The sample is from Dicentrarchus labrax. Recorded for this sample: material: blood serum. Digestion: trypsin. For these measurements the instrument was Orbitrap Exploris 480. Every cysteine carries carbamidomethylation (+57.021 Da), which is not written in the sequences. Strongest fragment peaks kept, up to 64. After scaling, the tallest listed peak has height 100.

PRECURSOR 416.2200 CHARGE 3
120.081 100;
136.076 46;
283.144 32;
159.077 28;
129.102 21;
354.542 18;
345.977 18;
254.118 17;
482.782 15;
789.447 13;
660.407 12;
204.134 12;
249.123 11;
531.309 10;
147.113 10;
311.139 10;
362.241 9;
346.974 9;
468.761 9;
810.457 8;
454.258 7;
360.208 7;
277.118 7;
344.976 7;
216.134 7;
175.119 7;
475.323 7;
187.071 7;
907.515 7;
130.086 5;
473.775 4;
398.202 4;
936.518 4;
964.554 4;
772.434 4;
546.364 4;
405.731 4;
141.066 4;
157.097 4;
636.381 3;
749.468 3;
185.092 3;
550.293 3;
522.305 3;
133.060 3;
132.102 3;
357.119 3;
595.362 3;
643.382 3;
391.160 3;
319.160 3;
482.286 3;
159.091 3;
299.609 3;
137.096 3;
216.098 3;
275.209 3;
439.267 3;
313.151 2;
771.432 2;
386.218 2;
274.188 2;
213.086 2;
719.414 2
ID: FYFENALSKK (0.99)
PTMs: none
Elemental formula: C60H87N13O16
Monoisotopic mass: 1245.6394 Da
Error: -1.0 ppm
Bonds covered: 9 of 9
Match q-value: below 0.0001
Taxon: Dicentrarchus labrax
Peaks accounted for: 147.113 -> y1, 275.209 -> y2, 362.241 -> y3, 475.323 -> y4, 546.364 -> y5, 660.407 -> y6, 789.447 -> y7, 936.518 -> y8, 468.761 -> y8++, 550.293 -> y9++, 311.139 -> b2, 129.102 -> y1-H2O, 130.086 -> y1-NH3, 643.382 -> y6-NH3, 771.432 -> y7-H2O, 386.218 -> y7-H2O++, 283.144 -> a2, 216.134 -> int. SK, 249.123 -> int. FE-CO, 277.118 -> int. FE, 391.160 -> int. FEN, 120.081 -> immonium F, 136.076 -> immonium Y